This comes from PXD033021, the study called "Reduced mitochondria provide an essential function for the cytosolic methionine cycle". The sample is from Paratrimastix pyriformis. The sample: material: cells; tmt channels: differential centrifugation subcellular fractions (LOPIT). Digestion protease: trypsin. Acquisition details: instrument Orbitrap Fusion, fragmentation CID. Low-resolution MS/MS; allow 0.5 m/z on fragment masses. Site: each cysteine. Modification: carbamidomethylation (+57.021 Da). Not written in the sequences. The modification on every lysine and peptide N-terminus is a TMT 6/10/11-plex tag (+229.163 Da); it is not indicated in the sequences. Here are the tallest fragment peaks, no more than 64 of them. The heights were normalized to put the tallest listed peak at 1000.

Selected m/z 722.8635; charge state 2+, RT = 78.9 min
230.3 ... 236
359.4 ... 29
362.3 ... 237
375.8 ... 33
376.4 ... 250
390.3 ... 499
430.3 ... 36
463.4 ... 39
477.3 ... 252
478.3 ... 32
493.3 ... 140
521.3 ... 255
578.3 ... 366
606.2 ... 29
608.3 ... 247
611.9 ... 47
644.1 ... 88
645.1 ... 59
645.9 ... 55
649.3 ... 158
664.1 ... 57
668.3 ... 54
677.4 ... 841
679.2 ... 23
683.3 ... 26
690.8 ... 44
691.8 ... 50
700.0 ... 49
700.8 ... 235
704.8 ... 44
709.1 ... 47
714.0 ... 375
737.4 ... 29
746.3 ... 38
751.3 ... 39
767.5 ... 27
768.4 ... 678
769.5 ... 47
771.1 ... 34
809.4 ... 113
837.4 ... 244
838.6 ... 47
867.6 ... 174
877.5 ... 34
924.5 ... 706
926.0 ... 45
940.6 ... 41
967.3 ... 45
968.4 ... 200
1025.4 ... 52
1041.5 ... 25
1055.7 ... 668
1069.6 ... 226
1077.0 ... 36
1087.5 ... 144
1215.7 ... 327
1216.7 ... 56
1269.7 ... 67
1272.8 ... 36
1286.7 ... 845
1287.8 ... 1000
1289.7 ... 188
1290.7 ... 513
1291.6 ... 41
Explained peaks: 376.4 y1 +K | 477.3 y2 +T | 608.3 y3 +M | 768.4 y4 +C | 867.6 y5 +V | 924.5 y6 +G | 1055.7 y7 +M | 390.3 b1 +C | 521.3 b2 +M | 578.3 b3 +G | 677.4 b4 +V | 837.4 b5 +C | 968.4 b6 +M | 1069.6 b7 +T | 751.3 y4-NH3 | 362.3 a1 | 493.3 a2 | 649.3 a4 | 809.4 a5 | 1041.5 a7 | 714.0 parent-H2O 2+ | 478.3 y2 M+1 | 769.5 y4 M+1
ID: CMGVCMTK
Confidence: 0.99
Lower-ranked matches: -
PTMs: only the fixed ones
Elemental formula: C53[13C]8H107N13[15N]2O16S4
Error: +0.9 ppm
Matched intensity: 58%
Bonds covered: 7 of 7
Protein match: FZ domain-containing protein (PAPYR_4304, A0ABQ8UK36)
Location: 22-29
Precursor neutral mass: 1443.712 Da
Order taken from the database: none